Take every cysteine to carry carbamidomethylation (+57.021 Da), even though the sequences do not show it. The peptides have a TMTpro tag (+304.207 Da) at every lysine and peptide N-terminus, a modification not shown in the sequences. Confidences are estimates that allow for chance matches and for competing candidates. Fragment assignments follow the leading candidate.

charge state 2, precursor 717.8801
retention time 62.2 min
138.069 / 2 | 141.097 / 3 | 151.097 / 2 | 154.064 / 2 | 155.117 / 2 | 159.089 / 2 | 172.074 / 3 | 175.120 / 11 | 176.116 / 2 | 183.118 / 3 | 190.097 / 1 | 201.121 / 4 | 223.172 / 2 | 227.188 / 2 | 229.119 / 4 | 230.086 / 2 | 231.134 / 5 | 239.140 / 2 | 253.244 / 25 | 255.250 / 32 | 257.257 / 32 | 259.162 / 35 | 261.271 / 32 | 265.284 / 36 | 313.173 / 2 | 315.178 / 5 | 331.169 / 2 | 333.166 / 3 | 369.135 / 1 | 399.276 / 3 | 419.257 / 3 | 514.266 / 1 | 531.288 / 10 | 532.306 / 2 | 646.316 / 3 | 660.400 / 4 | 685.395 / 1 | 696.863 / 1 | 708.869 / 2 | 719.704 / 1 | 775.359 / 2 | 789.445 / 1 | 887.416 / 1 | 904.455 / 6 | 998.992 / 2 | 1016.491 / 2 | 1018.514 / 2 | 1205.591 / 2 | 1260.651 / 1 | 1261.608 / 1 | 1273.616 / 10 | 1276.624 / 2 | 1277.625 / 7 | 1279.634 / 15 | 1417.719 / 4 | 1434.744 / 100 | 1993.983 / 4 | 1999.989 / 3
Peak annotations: 175.120 = y1 +R | 531.288 = y4 +NLE | 646.316 = y5 +D | 775.359 = y6 +E | 1016.491 = y8 +LQ | 419.257 = b1 +N | 660.400 = b3 +LQ | 789.445 = b4 +E | 1018.514 = b6 +DN | 1260.651 = b8 +LE | 514.266 = y4-17 | 708.869 = precursor-18^2 | 1434.744 = precursor
Best match: NLQEDNLER (prob. 0.90)
Chemical formula: C53[13C]7H100N16[15N]2O22; Precursor error: +1.5 ppm; Intensity explained: 31%; Bonds covered: 6 of 8; Stretches of unproven order: L2-Q3, L7-E8

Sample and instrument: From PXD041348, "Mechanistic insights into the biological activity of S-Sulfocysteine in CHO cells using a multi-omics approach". Sample from Cricetulus griseus. The sample: run type: fraction series; strain: CHO-K1 GS; material: cells; extract: tryptic peptides, high pH reversed-phase fraction; fraction: fraction 1. Proteins were proteolysed with trypsin. MS/MS acquired on timsTOF Pro.